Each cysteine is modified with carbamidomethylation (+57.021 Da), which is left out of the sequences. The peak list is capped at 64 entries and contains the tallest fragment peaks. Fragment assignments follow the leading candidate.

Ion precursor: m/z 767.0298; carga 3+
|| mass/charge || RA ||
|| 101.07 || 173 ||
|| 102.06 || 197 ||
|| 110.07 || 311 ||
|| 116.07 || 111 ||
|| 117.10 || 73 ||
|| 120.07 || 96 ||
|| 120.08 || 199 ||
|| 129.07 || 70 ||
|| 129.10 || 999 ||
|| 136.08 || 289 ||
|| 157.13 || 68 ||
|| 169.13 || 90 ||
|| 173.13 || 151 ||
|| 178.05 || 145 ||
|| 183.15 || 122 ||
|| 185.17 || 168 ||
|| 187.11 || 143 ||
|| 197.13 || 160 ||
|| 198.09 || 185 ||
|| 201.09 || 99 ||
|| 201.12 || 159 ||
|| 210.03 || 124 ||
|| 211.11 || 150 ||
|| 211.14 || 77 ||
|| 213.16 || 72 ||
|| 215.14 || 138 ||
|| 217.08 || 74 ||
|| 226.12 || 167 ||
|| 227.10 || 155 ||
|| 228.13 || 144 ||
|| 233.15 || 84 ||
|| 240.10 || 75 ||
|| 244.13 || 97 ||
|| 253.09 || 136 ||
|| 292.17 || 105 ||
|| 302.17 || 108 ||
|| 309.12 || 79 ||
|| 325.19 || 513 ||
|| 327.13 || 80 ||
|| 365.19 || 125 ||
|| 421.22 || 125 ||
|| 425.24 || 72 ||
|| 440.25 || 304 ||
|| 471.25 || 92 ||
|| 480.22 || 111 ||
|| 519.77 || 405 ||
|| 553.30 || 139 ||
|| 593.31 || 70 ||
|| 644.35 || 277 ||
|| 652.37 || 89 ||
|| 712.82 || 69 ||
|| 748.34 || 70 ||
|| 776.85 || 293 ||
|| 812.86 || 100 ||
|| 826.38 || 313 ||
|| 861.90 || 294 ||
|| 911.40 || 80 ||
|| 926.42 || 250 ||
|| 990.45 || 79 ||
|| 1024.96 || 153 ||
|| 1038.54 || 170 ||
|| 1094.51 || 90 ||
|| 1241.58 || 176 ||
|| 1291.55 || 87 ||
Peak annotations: [(120.07, "y1"), (233.15, "y2"), (228.13, "b2"), (365.19, "b3"), (480.22, "b4"), (593.31, "b5"), (776.85, "b13 2+"), (826.38, "b14 2+"), (861.90, "b15 2+"), (926.42, "b16 2+"), (990.45, "b17 2+"), (102.06, "y1-H2O"), (215.14, "y2-H2O"), (302.17, "y3-H2O"), (211.11, "b2-NH3"), (1024.96, "b18-H2O 2+"), (101.07, "imm(Q)"), (110.07, "imm(H)")]
Suggested sequence: VQHDLEESEERAEVAEQSLT (near certain)
Modifications: none
Molecular formula: C94H151N27O40
Precursor error: +2.8 ppm
Intensity explained: 30%
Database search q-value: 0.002
Observed mass: 2298.068 Da
Termini: one end was not made by the enzyme
Residues the ladder does not order: V1-Q2, E6-E13

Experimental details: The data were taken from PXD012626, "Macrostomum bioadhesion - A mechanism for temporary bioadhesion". The sample comes from Macrostomum lignano. Conditions of this sample: strain: DV1; material: tail tissue; extract: deglycosylated. Digested with Lys-N. Fragmentation by HCD; spectra measured on Q Exactive.